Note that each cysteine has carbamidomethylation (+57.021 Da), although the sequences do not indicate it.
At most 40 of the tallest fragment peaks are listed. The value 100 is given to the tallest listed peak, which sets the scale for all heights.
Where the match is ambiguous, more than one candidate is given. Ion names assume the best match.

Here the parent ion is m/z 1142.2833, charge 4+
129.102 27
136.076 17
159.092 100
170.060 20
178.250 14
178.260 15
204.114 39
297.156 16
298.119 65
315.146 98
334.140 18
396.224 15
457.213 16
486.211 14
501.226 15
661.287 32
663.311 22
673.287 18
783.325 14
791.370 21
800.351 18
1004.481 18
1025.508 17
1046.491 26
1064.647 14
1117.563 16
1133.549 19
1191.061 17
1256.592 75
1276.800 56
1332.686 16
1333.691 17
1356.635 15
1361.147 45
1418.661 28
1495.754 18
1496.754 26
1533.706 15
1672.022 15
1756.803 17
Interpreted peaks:
mz,ion
334.140,y2 +WE
663.311,y5 +KSN
791.370,y6 +Q
1004.481,y8 +NV
1117.563,y9 +L
1332.686,y11 +SK
1495.754,y12 +Y
315.146,b2 +WQ
501.226,b3 +W
800.351,b6 +NGQ
298.119,b2-17
783.325,b6-17
297.156,QPA internal
486.211,QWNG internal
136.076,imm(Y)
159.092,imm(W)
1333.691,y11 M+1
1496.754,y12 M+1
Sequence: WQWNGQPAENYKNTQPIMNTN[+0.9840]GSYFVYSKLNVQKSNWE at M+1, probability 50%; else WQWNGQPAENYKN[+0.9840]TQPIMNTNGSYFVYSKLNVQKSNWE at M+1, probability 10%; else WQWNGQPAEN[+0.9840]YKNTQPIMNTNGSYFVYSKLNVQKSNWE at M+1, probability 10%; else WQWNGQPAENYKNTQPIMN[+0.9840]TNGSYFVYSKLNVQKSNWE at M+1, probability 10%; else something else, probability 20%

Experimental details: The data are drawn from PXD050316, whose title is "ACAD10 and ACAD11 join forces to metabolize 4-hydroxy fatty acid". Species: Homo sapiens. HA/SBP-tagged ACAD10 affinity-purified from HepG2 lysate with anti-HA or streptavidin beads; S-Trap digestion with trypsin/LysC; nano-LC reversed-phase C18 gradient; Orbitrap Fusion Lumos DDA with HCD, Orbitrap MS1/MS2; Proteome Discoverer Sequest search. Recorded for this sample: material: cell lysate affinity pull-down; extract: anti-HA pull-down. Note that the data were acquired on Orbitrap Fusion Lumos with HCD fragmentation.